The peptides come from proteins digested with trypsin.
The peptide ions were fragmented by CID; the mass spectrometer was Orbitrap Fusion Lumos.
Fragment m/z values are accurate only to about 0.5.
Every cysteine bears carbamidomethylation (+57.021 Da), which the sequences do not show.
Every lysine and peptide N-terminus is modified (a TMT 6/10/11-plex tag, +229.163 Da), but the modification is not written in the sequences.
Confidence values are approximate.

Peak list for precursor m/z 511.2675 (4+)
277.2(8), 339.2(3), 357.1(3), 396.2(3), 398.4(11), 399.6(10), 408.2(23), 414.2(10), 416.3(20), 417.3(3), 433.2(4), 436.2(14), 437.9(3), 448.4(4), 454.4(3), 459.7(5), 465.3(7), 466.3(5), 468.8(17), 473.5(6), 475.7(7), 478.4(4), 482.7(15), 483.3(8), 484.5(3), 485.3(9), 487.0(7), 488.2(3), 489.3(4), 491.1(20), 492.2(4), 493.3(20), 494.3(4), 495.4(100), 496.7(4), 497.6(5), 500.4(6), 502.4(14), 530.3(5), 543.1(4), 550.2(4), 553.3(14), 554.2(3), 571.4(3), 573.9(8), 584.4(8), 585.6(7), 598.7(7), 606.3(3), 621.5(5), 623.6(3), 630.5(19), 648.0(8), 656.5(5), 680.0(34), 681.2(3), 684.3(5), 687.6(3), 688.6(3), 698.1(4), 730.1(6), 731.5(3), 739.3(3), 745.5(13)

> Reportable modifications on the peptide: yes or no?
Modified: yes (oxidation on M5).

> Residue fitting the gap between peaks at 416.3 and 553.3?
Measured gap 137.0 versus residue mass 137.1: a match to histidine (H).

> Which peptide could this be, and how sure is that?
TPGVM[+15.9949]DHYLVMHQLR [99%]

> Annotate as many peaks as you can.
416.3 = y3, 553.3 = y4, 277.2 = y4++, 684.3 = y5, 485.3 = b3, 584.4 = b4, 731.5 = b5, 573.9 = b8++, 630.5 = b9++, 680.0 = b10++, 745.5 = b11++, 483.3 = b7-H2O++, 417.3 = y3 isotope, 554.2 = y4 isotope

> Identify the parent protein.
Myosin, heavy polypeptide 13, skeletal muscle (Myh13, B1AR69), residues 684 to 698.

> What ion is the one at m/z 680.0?
The signal at m/z 680.0 corresponds to b10++, namely the first 10 residues (TPGVMDHYLV), charge 2+.

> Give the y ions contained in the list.
y3, y4 and y5.